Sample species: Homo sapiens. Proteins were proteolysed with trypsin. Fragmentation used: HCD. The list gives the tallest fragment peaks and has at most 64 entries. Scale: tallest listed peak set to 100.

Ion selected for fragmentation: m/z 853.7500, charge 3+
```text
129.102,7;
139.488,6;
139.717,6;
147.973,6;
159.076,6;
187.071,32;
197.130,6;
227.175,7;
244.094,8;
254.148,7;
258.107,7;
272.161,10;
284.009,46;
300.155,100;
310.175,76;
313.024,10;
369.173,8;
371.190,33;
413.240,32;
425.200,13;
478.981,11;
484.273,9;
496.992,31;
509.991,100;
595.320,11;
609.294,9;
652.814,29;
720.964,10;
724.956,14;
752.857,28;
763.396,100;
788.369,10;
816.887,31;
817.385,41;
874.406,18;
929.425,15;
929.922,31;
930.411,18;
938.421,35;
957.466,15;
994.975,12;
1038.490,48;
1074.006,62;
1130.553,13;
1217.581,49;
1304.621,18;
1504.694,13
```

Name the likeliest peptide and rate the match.
GEILASLQDGAAESPYGHPAGIDYK
Estimated probability: 99%

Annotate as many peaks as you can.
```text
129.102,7 y1-H2O+;
139.488,6 ?;
139.717,6 ?;
147.973,6 ?;
159.076,6 a2+;
187.071,32 b2+;
197.130,6 ?;
227.175,7 int(IL);
244.094,8 int(QD);
254.148,7 ?;
258.107,7 ?;
272.161,10 a3+;
284.009,46 ?;
300.155,100 b3+;
310.175,76 y2+;
313.024,10 ?;
369.173,8 ?;
371.190,33 ?;
413.240,32 b4+;
425.200,13 y3+;
478.981,11 ?;
484.273,9 b5+;
496.992,31 ?;
509.991,100 ?;
595.320,11 y5+;
609.294,9 y11++;
652.814,29 y12++;
720.964,10 ?;
724.956,14 ?;
752.857,28 y14++;
763.396,100 y7+;
788.369,10 y15++;
816.887,31 y16++;
817.385,41 y16++ isotope;
874.406,18 y17++;
929.425,15 y18-H2O++;
929.922,31 y18-NH3++;
930.411,18 ?;
938.421,35 y18++;
957.466,15 y9+;
994.975,12 y19++;
1038.490,48 y20++;
1074.006,62 y21++;
1130.553,13 y22++;
1217.581,49 y11+;
1304.621,18 y12+;
1504.694,13 y14+
```